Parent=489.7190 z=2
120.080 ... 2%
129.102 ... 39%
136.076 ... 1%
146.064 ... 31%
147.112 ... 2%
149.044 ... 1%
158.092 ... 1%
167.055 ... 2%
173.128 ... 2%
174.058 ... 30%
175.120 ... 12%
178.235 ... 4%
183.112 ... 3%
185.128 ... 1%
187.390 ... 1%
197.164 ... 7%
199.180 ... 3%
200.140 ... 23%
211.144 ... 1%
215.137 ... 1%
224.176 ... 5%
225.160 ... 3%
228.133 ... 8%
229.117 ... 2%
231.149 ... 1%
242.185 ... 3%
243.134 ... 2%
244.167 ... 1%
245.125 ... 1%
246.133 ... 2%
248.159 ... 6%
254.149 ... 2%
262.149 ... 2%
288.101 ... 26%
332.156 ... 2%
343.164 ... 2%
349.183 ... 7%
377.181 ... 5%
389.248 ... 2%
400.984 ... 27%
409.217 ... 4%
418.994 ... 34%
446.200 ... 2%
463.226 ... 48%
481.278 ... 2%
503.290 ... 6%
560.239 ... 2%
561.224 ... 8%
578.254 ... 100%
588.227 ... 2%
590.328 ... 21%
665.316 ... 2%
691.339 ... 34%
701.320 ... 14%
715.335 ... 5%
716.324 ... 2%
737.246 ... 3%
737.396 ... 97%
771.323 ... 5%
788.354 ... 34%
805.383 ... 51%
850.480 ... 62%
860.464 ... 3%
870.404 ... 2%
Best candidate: [Acetyl]-MNLDNSSR
Certainty: 0.99
PTMs: acetylation on the N-terminus
Elemental formula: C37H63N13O16S
Monoisotopic mass: 977.4236 Da
Precursor mass error: -0.2 ppm
Matched intensity: 52%
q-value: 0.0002
Peak assignments: {"a1": 146.064, "y1-NH3": 158.092, "b1": 174.058, "y1": 175.120, "internal NL-CO": 200.140, "internal NL": 228.133, "internal LD": 229.117, "y2-NH3": 245.125, "y2": 262.149, "b2": 288.101, "y3-NH3": 332.156, "internal NLD": 343.164, "y3": 349.183, "y4-NH3": 446.200, "y4": 463.226, "y5-H2O": 560.239, "y5-NH3": 561.224, "y5": 578.254, "y6": 691.339, "y7-NH3": 788.354, "y7": 805.383}

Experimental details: Species listed for the study: Spodoptera frugiperda and Trichoplusia ni. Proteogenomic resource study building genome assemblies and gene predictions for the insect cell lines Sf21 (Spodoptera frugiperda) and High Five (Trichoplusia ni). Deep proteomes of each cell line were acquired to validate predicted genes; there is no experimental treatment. Experimental condition: strain: High Five; material: cells; extract: tryptic peptides, high pH reversed-phase prefractionated; method: MaxQuant Andromeda peak list, HCD FTMS. Protease for the digest: trypsin. Processing: isotope clusters collapsed and converted to charge 1; other peaks left as measured.